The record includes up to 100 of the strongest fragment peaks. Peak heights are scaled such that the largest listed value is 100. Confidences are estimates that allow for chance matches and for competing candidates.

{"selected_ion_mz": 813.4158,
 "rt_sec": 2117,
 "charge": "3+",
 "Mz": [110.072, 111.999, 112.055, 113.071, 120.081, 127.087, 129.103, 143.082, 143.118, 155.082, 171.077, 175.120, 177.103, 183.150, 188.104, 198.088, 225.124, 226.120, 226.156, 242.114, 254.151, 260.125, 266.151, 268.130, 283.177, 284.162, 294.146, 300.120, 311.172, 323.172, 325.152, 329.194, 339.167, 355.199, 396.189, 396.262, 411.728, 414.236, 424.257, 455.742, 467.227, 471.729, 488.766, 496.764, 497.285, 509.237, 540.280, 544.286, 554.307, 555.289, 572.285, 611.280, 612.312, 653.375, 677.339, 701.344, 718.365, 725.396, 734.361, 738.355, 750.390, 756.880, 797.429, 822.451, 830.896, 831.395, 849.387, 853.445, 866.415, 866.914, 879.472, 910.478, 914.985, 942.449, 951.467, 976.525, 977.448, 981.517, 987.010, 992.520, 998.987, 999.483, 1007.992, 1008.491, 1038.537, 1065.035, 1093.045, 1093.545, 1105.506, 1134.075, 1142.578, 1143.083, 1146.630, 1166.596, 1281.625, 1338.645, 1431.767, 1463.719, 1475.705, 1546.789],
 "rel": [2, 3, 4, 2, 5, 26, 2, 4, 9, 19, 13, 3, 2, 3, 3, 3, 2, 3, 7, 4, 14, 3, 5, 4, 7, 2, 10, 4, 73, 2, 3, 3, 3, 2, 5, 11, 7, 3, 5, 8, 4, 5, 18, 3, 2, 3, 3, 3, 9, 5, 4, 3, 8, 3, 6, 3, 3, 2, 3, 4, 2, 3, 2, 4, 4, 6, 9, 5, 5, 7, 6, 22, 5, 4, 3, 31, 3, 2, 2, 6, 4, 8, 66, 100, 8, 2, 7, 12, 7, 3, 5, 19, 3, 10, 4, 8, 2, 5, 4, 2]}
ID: GPP(+15.99)GAAGSPGKDGLNGLPGPIGP(+15.99)P(+15.99)GPR
Probability: 35%
Next best: -
Neutral mass: 2437.226 Da
Assigned peaks: a2 127.087; b2 155.082; y1 175.120; internal P(+15.99)GA 242.114; b3 268.130; internal PGK 283.177; internal IGP(+15.99) 284.162; b4 325.152; y3 329.194; internal PP(+15.99)GA 339.167; b5 396.189; y8++ 411.728; internal KDGL 414.236; b6 467.227; y10++ 488.766; y5 555.289; b8 611.280; y6 612.312; y7 725.396; y8 822.451; y9 879.472; y10 976.525; y25-NH3++ 1134.075; y12 1146.630

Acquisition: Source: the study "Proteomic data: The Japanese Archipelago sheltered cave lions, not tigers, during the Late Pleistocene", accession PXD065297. Conditions of this sample: organism: Panthera leo; material: bone; setting: modern museum specimen; extract: ammonium bicarbonate extraction, trypsin digestion. Digestion: trypsin. Instrument: Orbitrap Exploris 480, HCD.